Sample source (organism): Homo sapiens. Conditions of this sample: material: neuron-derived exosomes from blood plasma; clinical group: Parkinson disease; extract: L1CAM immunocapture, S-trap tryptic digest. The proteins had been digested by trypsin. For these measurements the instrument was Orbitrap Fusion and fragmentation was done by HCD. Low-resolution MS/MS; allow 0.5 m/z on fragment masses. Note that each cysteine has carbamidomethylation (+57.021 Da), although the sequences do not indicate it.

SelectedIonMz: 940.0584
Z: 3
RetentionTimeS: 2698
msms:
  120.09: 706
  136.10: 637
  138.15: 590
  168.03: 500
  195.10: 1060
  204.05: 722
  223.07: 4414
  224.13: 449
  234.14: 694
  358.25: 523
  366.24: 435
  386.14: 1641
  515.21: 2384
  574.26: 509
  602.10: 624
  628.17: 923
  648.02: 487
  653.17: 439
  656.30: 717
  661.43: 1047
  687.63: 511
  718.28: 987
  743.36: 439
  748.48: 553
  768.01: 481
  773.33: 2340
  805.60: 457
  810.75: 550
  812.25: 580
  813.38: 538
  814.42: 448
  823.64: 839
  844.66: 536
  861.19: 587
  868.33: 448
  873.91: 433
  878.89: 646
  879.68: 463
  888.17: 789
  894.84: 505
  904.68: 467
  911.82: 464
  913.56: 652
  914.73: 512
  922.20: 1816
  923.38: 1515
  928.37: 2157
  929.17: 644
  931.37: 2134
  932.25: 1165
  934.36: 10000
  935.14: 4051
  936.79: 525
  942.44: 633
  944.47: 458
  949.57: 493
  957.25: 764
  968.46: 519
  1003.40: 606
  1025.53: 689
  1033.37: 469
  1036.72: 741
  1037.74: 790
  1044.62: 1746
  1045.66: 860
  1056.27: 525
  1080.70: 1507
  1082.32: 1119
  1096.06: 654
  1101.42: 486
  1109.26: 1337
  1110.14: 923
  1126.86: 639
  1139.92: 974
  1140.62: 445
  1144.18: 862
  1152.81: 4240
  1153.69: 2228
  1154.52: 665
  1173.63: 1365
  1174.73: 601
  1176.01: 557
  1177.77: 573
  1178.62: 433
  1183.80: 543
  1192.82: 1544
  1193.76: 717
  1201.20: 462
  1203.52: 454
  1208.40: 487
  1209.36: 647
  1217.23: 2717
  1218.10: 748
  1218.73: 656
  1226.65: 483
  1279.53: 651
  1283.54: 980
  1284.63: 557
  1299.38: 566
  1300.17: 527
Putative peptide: [Formyl]-GHYESGSGQTSGFGQHESGSGQSSGYSK, 0.80
Neutral mass: 2817.153 Da
Assignments:
prec-H2O^3 934.36
b2 223.07
y24^2 1152.81
y25^2 1217.23
b4 515.21
b9 or b18^2 931.37
y11 1044.62
b3 386.14
y22^2 1080.70
y12 1173.63
y23^2 1109.26
a2 195.10
a7 718.28
b23^2 1139.92
y6 628.17
y11 isotope 1045.66
b16^2 823.64
imm. F 120.09
y2 234.14
b22^2 1096.06
imm. Y 136.10
b20^2 1003.40
y12 isotope 1174.73
y15^2 748.48
a3 358.25
b11-H2O 1101.42
y19^2 944.47